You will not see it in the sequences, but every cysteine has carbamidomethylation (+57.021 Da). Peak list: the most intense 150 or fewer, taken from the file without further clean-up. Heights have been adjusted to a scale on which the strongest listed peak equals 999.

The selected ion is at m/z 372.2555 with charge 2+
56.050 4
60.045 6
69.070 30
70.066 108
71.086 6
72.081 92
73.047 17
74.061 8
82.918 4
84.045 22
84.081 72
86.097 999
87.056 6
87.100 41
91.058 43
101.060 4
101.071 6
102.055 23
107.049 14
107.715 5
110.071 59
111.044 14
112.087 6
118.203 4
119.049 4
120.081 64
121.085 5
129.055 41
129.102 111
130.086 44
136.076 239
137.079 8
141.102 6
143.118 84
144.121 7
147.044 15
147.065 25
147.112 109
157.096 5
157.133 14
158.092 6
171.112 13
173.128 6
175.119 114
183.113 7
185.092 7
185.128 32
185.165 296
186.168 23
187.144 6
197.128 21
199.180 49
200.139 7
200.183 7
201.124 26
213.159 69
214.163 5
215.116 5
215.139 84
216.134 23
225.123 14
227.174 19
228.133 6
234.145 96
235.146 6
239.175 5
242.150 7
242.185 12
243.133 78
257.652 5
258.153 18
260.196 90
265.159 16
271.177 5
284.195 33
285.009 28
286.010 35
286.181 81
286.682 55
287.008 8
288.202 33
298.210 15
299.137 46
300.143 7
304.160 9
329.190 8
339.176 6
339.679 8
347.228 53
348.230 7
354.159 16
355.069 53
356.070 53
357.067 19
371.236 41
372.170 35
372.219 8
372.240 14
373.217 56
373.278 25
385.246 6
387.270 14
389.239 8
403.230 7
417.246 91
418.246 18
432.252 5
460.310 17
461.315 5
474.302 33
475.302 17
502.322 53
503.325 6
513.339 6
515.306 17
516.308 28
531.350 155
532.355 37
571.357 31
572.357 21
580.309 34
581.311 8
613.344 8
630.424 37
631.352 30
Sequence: IVALLSK
Certainty: very strong
Next best: n/a
Modifications: none
Monoisotopic mass: 742.4953 Da
Precursor mass error: +1.6 ppm
Intensity explained: 53%
Backbone bonds with an ion: 6 of 6
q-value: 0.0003
From protein: Uncharacterized protein (A0A7M7QXF5)
Organism: Nasonia vitripennis
Fragment ions:
imm. S: 60.05
imm. V: 72.08
imm. K-NH3: 84.08
imm. L/I: 86.10
imm. L/I isotope: 87.10
y1-H2O: 129.10
y1-NH3: 130.09
VA-CO internal: 143.12
VA-CO internal isotope: 144.12
y1: 147.11
AL-CO internal: 157.13
VA internal: 171.11
LS-CO internal: 173.13
LS-H2O internal: 183.11
AL internal: 185.13
a2: 185.17
a2 isotope: 186.17
LL-CO internal: 199.18
LL-CO internal isotope: 200.18
LS internal: 201.12
b2: 213.16
b2 isotope: 214.16
y2-H2O: 216.13
LL internal: 227.17
y2: 234.15
y2 isotope: 235.15
b3: 284.20
ALL internal: 298.21
y3: 347.23
y3 isotope: 348.23
ALLS internal: 385.25
y4: 460.31
y4 isotope: 461.32
y5-H2O: 513.34
y5: 531.35
y5 isotope: 532.36
y6: 630.42

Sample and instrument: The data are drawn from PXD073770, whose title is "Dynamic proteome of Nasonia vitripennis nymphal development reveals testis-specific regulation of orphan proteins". The sample is from Nasonia vitripennis. The proteins were cleaved with trypsin. These spectra were measured on Q Exactive HF.